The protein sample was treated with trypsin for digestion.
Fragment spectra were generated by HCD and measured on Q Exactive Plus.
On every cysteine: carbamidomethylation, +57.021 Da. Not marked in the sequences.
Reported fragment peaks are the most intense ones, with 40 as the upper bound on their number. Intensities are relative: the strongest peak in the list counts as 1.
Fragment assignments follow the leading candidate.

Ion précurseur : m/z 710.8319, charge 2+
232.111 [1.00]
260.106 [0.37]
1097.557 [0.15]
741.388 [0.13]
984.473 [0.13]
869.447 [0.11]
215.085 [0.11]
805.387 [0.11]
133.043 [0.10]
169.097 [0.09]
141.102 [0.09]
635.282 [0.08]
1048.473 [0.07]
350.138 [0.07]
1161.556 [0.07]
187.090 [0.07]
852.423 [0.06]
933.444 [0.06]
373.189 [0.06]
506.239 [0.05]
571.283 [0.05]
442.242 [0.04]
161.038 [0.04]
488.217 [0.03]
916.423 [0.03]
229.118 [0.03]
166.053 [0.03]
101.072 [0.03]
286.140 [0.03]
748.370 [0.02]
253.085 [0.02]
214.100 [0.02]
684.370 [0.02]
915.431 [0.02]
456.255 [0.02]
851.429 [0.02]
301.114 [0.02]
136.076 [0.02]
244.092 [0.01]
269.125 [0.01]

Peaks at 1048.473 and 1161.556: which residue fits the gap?
The distance between the peaks is 113.083, which fits the residue mass of leucine or isoleucine (L/I), 113.084.

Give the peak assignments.
166.053: y1 +M(ox); 253.085: y2 +S; 350.138: y3 +P; 506.239: y4 +R; 635.282: y5 +E; 748.370: y6 +I; 805.387: y7 +G; 933.444: y8 +Q; 1048.473: y9 +D; 1161.556: y10 +L; 260.106: b2 +CV; 373.189: b3 +L; 488.217: b4 +D; 915.431: b8; 286.140: y3-CH4SO; 442.242: y4-CH4SO; 571.283: y5-CH4SO; 684.370: y6-CH4SO; 741.388: y7-CH4SO; 869.447: y8-CH4SO; 916.423: y8-NH3; 984.473: y9-CH4SO; 1097.557: y10-CH4SO; 133.043: a1; 232.111: a2; 229.118: LD internal; 244.092: DQ internal; 301.114: DQG internal; 456.255: GIER internal; 101.072: immonium Q

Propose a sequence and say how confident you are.
CVLDQGIERPSM(ox)
Certainty: confident, 99%

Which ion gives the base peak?
m/z 232.111 = a2; the first 2 residues (CV), charge 1+, minus CO.

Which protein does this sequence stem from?
Receptor-like protein kinase FERONIA (FER, Q9SCZ4), residues 789 to 800; the same sequence is also encoded elsewhere (other genes: 4).

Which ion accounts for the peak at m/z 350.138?
The peak at m/z 350.138 comes from y3, that is, the last 3 residues (PSM), charge 1+.

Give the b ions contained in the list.
b2, b3, b4 and b8.